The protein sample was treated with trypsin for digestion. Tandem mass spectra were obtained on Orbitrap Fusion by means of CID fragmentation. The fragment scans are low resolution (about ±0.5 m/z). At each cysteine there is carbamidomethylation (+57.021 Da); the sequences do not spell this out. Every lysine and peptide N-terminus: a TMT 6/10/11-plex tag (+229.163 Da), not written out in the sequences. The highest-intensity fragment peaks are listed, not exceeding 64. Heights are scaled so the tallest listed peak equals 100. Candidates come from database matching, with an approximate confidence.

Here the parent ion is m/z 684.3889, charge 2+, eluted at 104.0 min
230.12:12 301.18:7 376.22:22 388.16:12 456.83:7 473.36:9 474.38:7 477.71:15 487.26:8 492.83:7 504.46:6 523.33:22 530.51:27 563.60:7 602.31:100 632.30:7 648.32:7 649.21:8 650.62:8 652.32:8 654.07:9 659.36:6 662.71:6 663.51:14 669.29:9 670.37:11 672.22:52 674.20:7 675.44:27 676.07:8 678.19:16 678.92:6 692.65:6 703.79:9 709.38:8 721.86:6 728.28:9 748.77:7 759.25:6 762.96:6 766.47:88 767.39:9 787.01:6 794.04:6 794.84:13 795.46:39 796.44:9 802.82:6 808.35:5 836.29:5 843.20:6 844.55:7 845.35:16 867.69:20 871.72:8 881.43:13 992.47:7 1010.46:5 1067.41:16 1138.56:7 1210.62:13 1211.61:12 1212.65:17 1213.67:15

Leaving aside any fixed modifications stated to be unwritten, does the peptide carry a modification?
No modification to report.

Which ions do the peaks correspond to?
376.22,y1 +K
523.33,y2 +F
709.38,y3 +W
766.47,y4 +G
881.43,y5 +D
1067.41,y7 +SV
301.18,b1 +A
388.16,b2 +S
487.26,b3 +V
602.31,b4 +D
659.36,b5 +G
845.35,b6 +W
992.47,b7 +F
675.44,precursor-H2O++
767.39,y4 M+1

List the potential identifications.
#1 ASVDGWFK (confidence 0.99)

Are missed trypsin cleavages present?
Count: 0.